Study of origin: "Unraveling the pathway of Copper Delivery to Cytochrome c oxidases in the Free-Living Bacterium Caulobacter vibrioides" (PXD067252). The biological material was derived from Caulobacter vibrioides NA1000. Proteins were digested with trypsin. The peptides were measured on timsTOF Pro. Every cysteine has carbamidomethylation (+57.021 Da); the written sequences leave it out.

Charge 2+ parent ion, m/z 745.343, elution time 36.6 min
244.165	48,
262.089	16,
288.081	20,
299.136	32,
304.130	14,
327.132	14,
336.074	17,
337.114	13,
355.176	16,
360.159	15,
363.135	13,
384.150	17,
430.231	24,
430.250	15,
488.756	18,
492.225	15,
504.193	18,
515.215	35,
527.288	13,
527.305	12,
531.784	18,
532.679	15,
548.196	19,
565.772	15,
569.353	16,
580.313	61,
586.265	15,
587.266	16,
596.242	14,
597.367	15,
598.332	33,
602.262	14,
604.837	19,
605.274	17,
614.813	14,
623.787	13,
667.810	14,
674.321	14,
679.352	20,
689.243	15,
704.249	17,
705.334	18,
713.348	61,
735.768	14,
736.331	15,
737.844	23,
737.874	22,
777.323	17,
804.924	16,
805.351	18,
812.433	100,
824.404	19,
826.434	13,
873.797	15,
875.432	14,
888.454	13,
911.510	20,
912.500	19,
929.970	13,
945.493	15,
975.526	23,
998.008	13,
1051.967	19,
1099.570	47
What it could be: {"M(ox)GGEGMVVDAPWPK": "near certain, 99%"}
Calculated monoisotopic mass: 1488.6741 Da | Protein: Leucine--tRNA ligase (leuS, B8GW27) | Neutral mass: 1488.671 Da
Marked peaks:
244.165	48 (y2),
262.089	16 (b3),
288.081	20 (?),
299.136	32 (?),
304.130	14 (?),
327.132	14 (b4-CH4SO),
336.074	17 (?),
337.114	13 (?),
355.176	16 (?),
360.159	15 (?),
363.135	13 (?),
384.150	17 (?),
430.231	24 (?),
430.250	15 (y3),
488.756	18 (?),
492.225	15 (?),
504.193	18 (?),
515.215	35 (?),
527.288	13 (?),
527.305	12 (y4),
531.784	18 (?),
532.679	15 (?),
548.196	19 (?),
565.772	15 (?),
569.353	16 (?),
580.313	61 (?),
586.265	15 (?),
587.266	16 (?),
596.242	14 (?),
597.367	15 (?),
598.332	33 (y5),
602.262	14 (?),
604.837	19 (?),
605.274	17 (?),
614.813	14 (y11++),
623.787	13 (?),
667.810	14 (?),
674.321	14 (?),
679.352	20 (?),
689.243	15 (?),
704.249	17 (?),
705.334	18 (?),
713.348	61 (y6),
735.768	14 (?),
736.331	15 (parent-H2O++),
737.844	23 (?),
737.874	22 (?),
777.323	17 (b8),
804.924	16 (?),
805.351	18 (?),
812.433	100 (y7),
824.404	19 (?),
826.434	13 (?),
873.797	15 (?),
875.432	14 (?),
888.454	13 (?),
911.510	20 (y8),
912.500	19 (?),
929.970	13 (?),
945.493	15 (?),
975.526	23 (?),
998.008	13 (?),
1051.967	19 (?),
1099.570	47 (y10)